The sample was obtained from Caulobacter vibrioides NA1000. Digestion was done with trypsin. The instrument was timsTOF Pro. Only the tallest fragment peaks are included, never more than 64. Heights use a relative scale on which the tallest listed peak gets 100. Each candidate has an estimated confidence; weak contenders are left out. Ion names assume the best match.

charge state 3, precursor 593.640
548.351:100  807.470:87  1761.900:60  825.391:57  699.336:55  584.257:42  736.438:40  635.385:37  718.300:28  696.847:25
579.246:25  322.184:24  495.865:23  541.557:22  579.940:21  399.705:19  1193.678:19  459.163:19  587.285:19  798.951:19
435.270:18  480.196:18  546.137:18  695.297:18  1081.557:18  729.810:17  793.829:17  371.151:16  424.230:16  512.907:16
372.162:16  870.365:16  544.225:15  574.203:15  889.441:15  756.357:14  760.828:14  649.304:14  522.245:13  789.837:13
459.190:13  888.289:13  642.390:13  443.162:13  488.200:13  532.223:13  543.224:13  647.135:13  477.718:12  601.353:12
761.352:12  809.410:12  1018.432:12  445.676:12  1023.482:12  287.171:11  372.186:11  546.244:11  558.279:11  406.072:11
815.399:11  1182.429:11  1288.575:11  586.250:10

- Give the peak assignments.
  y2 +FR = 322.184, y3 +L = 435.270, y4 +L = 548.351, y5 +S = 635.385, y6 +T = 736.438, y7 +A = 807.470, b3 +AHY = 372.162, b5 +DV = 586.250, b6 +L = 699.336, b7 +G = 756.357, b10²⁺ +SEA = 522.245, b8-H2O = 825.391, b9-H2O²⁺ = 477.718

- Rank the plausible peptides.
  AHYDVLGSEATSLLFR (confident, 99%)

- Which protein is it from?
  NeuB-family N-acetylneuraminate synthase (CCNA_02961, A0A0H3CBW2), residues 283 to 298.